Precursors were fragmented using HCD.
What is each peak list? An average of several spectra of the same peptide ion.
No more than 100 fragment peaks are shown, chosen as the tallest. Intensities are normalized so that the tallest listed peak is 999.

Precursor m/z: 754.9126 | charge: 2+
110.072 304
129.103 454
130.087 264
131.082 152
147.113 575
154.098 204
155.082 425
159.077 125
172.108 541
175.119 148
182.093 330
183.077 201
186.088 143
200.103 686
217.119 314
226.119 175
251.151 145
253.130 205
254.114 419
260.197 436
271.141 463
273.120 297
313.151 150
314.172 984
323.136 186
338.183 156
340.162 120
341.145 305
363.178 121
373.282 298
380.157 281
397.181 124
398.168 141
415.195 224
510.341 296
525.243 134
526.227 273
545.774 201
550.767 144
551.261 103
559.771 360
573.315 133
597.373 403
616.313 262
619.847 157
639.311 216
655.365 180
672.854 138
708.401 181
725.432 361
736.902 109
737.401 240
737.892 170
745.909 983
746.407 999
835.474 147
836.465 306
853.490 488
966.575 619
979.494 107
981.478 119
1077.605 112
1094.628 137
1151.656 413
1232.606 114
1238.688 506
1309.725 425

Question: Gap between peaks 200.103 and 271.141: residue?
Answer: The gap is 71.038, which matches alanine (A), residue mass 71.037.

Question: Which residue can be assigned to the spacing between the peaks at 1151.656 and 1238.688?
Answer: Gap: 87.032 | Match: serine (S) | Residue mass: 87.032

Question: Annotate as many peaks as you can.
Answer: 147.113 (y1); 260.197 (y2); 373.282 (y3); 510.341 (y4); 597.373 (y5); 725.432 (y6); 853.490 (y7); 966.575 (y8); 1094.628 (y9); 1151.656 (y10); 1238.688 (y11); 619.847 (y11 2+); 1309.725 (y12); 655.365 (y12 2+); 200.103 (b2); 271.141 (b3); 415.195 (b5); 129.103 (y1-H2O); 130.087 (y1-NH3); 708.401 (y6-NH3); 835.474 (y7-H2O); 836.465 (y7-NH3); 1077.605 (y9-NH3); 182.093 (b2-H2O); 183.077 (b2-NH3); 253.130 (b3-H2O); 254.114 (b3-NH3); 340.162 (b4-H2O); 341.145 (b4-NH3); 397.181 (b5-H2O); 398.168 (b5-NH3); 525.243 (b6-H2O); 526.227 (b6-NH3); 639.311 (b7-NH3); 981.478 (b10-H2O); 559.771 (b11-H2O 2+); 1232.606 (b12-NH3); 616.313 (b12-H2O 2+); 672.854 (b13-H2O 2+); 172.108 (a2); 745.909 (precursor-H2O 2+); 746.407 (precursor-NH3 2+); 131.082 (int(AS-CO)); 159.077 (int(AS)); 186.088 (int(GQ)); 251.151 (int(HL)); 273.120 (int(SGQ)); 338.183 (int(SHL)); 110.072 (imm(H))

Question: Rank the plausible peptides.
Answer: QAASGQLQQSHLLK [confident]

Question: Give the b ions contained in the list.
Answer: b2, b3 and b5.

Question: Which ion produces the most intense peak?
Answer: The peak at m/z 746.407 belongs to precursor-NH3 2+, i.e. the whole peptide after loss of ammonia.

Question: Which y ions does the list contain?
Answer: y1, y2, y3, y4, y5, y6, y7, y8, y9, y10, y11 and y12.